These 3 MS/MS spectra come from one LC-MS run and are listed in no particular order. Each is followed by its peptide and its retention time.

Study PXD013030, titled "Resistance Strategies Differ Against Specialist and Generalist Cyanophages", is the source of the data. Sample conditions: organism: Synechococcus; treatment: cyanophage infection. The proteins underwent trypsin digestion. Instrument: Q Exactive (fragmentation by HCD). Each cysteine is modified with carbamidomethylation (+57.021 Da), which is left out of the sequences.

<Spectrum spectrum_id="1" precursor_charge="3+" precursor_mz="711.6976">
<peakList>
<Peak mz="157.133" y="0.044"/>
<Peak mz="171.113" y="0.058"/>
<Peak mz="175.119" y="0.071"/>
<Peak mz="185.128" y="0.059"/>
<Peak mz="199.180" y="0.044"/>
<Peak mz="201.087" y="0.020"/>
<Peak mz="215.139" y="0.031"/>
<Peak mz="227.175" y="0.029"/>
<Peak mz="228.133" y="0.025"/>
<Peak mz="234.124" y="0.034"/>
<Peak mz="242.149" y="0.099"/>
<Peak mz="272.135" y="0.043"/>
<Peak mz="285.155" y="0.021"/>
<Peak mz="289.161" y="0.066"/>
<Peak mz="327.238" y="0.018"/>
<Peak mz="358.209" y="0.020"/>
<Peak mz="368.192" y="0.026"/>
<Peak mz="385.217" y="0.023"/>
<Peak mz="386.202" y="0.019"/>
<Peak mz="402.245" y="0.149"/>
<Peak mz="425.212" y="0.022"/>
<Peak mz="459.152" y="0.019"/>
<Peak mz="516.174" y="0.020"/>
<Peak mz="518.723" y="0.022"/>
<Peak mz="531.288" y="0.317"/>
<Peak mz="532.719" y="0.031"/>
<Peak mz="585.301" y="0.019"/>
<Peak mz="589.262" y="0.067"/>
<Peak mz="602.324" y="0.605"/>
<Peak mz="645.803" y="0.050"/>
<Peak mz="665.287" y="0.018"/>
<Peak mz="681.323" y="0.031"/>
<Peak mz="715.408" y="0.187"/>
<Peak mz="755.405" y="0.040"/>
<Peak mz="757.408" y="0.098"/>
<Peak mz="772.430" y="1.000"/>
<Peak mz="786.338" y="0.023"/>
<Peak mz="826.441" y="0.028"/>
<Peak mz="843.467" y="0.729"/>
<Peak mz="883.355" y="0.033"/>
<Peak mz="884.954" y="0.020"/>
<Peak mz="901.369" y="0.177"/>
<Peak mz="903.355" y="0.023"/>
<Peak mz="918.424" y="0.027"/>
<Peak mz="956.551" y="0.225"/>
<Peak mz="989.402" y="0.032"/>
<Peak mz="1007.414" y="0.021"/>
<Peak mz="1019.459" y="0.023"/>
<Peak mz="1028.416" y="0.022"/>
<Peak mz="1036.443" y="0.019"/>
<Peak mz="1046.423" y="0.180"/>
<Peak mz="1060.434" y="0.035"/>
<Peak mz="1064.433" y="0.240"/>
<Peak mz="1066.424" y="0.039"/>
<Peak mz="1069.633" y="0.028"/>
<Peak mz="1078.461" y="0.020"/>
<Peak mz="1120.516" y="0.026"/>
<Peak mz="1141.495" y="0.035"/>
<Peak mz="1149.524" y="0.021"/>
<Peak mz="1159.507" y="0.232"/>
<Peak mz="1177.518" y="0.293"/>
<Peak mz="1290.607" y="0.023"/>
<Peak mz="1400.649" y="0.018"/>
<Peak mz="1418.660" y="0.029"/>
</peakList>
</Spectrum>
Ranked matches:
1. VAGGTGPMDDYLIAGLAEINR, good, 90%
Fragment matches:
y1 175.119
y2 289.161
y3 402.245
y4 531.288
y5 602.324
y6 715.408
y6++ 358.209
y7 772.430
y8 843.467
y9 956.551
y10 1069.633
b2 171.113
b3 228.133
b4 285.155
b5 386.202
b9 786.338
b10 901.369
b11 1064.433
b12 1177.518
b13 1290.607
b15 1418.660
y2-NH3 272.135
y3-NH3 385.217
y5-NH3 585.301
y7-NH3 755.405
y8-NH3 826.441
b5-H2O 368.192
b6-H2O 425.212
b10-H2O 883.355
b11-H2O 1046.423
b12-H2O 1159.507
b15-H2O 1400.649
a11 1036.443
a12 1149.524
internal-IA-CO 157.133
internal-IA 185.128
internal-LI-CO 199.180
internal-AE 201.087
internal-LI 227.175
internal-IAG 242.149
internal-PMDD 459.152
Recorded at 223.1 min

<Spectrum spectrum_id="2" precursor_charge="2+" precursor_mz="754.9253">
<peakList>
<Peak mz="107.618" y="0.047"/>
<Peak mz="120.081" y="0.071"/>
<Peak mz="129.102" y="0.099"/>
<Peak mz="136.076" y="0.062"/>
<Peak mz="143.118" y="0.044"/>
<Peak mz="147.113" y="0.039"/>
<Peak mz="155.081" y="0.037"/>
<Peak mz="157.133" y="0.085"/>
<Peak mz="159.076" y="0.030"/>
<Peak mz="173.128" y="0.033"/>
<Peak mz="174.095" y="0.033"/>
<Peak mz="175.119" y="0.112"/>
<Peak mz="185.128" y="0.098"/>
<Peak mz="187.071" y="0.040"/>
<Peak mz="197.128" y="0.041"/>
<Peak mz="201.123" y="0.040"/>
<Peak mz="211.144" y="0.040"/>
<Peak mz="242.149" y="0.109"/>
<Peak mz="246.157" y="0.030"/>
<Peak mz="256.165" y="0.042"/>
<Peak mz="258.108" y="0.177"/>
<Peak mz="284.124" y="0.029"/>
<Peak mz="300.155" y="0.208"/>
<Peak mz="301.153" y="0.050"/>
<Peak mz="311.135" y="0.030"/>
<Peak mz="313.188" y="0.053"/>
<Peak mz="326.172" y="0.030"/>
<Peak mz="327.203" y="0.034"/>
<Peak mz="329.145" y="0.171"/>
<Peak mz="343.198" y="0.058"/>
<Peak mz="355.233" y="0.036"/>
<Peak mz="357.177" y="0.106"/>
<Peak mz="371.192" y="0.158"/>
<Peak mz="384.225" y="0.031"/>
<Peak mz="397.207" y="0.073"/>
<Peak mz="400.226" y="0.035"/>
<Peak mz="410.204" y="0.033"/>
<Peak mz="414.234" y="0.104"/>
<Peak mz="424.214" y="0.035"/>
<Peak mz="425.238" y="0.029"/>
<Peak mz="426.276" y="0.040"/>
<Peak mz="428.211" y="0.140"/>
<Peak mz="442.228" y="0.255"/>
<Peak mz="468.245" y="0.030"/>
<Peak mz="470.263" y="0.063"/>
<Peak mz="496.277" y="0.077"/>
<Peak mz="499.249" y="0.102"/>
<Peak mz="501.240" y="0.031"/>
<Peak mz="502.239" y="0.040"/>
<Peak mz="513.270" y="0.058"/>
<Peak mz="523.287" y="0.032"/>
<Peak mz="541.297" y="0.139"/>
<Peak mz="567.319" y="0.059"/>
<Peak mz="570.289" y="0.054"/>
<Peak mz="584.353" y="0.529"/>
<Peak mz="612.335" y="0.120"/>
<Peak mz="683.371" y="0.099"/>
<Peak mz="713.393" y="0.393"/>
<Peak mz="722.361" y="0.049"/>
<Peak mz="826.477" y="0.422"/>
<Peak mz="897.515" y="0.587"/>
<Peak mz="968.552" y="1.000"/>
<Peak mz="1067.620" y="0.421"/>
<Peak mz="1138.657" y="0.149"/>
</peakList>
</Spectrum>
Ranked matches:
1. LADAAVAALEPIQAR, firm, 99%
Fragment matches:
y1 175.119
y2 246.157
y5 584.353
y6 713.393
y7 826.477
y8 897.515
y9 968.552
y10 1067.620
y11 1138.657
b2 185.128
b3 300.155
b4 371.192
b5 442.228
b6 541.297
b7 612.335
b8 683.371
y5-NH3 567.319
b6-H2O 523.287
a2 157.133
a4 343.198
a5 414.234
internal-AD-CO 159.076
internal-AD 187.071
internal-PI 211.144
internal-IQ 242.149
internal-AAL 256.165
internal-ADA 258.108
internal-IQA 313.188
internal-ADAA 329.145
internal-VAAL 355.233
internal-DAAV 357.177
internal-EPIQ 468.245
Recorded at 157.6 min

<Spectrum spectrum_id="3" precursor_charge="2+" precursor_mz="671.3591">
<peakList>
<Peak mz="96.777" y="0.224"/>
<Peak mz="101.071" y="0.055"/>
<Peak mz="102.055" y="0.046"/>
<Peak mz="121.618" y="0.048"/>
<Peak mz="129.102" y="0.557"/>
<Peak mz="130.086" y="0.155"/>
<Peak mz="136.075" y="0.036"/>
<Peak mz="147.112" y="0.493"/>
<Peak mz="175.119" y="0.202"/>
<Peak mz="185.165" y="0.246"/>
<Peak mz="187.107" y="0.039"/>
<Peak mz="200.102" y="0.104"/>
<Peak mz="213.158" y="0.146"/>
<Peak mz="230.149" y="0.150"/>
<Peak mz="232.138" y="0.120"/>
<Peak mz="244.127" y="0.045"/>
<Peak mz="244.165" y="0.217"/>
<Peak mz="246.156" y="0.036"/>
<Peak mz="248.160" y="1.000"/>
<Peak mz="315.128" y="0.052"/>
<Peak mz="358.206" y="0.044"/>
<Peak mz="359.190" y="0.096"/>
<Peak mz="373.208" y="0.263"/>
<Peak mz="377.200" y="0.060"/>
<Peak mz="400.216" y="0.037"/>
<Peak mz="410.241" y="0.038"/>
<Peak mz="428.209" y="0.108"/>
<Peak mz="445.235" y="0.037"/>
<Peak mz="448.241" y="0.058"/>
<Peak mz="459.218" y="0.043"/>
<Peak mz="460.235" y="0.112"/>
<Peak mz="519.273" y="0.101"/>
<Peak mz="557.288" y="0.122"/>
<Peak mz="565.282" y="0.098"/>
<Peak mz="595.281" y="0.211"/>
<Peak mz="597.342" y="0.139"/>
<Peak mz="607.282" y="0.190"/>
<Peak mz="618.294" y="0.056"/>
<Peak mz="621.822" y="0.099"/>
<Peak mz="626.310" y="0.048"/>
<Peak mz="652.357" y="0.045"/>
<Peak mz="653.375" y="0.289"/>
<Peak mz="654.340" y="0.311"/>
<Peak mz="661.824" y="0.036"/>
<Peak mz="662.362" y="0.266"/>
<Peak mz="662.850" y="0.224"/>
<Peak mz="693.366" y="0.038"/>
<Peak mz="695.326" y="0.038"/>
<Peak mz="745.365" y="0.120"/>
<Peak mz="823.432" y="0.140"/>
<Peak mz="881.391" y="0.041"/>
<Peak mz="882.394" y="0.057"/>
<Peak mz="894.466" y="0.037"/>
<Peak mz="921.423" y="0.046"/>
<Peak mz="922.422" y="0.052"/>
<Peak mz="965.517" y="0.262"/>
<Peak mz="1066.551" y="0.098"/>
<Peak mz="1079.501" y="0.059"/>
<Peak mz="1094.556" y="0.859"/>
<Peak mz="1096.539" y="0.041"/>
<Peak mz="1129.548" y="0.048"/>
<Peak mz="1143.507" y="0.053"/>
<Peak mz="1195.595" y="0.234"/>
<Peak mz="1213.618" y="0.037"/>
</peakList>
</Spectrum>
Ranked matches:
1. VLNNRPEAAETK, firm, 99%
Fragment matches:
y1 147.112
y2 248.160
y3 377.200
y4 448.241
y5 519.273
y7 745.365
y10 1129.548
y10++ 565.282
y11++ 621.822
b2 213.158
b5 597.342
b7 823.432
b8 894.466
b9 965.517
b10 1094.556
b11 1195.595
y1-H2O 129.102
y1-NH3 130.086
y2-H2O 230.149
y3-H2O 359.190
a2 185.165
a10 1066.551
precursor-H2O++ 662.362
precursor-NH3++ 662.850
Imm-E 102.055
Recorded at 49.8 min